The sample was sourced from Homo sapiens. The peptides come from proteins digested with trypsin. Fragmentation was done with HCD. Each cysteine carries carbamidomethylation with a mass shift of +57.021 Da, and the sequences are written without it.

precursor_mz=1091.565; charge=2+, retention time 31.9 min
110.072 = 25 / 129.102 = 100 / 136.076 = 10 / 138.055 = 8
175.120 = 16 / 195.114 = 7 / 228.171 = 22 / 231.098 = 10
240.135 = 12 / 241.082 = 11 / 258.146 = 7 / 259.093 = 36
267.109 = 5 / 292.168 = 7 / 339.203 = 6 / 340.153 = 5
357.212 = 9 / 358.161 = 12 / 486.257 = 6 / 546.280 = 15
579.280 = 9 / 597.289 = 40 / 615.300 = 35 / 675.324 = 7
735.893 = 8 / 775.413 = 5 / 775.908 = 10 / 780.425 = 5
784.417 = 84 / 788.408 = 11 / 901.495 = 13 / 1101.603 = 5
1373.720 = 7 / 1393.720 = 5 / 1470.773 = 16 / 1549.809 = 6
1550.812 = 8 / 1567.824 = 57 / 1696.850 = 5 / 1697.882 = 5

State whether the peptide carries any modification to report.
None.

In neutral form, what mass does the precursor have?
2181.115 Da, i.e. (m/z − 1.00728) × 2.

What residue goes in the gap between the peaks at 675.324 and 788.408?
The interval measures 113.084 and matches leucine or isoleucine (L/I), residue mass 113.084.

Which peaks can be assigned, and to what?
- y1+, 175.120
- y4+, 546.280
- y5+, 675.324
- y6+, 788.408
- y7+, 901.495
- y9+, 1101.603
- y12+, 1373.720
- y13+, 1470.773
- y13++, 735.893
- y14+, 1567.824
- y14++, 784.417
- b2+, 259.093
- b3+, 358.161
- b4+, 486.257
- b5+, 615.300
- y14-H2O+, 1549.809
- y14-NH3+, 1550.812
- y14-H2O++, 775.413
- y14-NH3++, 775.908
- b2-H2O+, 241.082
- b3-H2O+, 340.153
- b5-H2O+, 597.289
- a2+, 231.098
- int. PP, 195.114
- int. VK, 228.171
- int. KE-H2O, 240.135
- int. KE, 258.146
- int. EVK-H2O, 339.203
- int. EVK, 357.212
- imm H, 110.072
- imm Y, 136.076

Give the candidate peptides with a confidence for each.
{"EEVKEPPGTNTVILEYAHR": "confident"}

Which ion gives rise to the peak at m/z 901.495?
At m/z 901.495: y7+, corresponding to the last 7 residues (ILEYAHR), charge 1+.

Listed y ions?
y1, y4, y5, y6, y7, y9, y12, y13 and y14.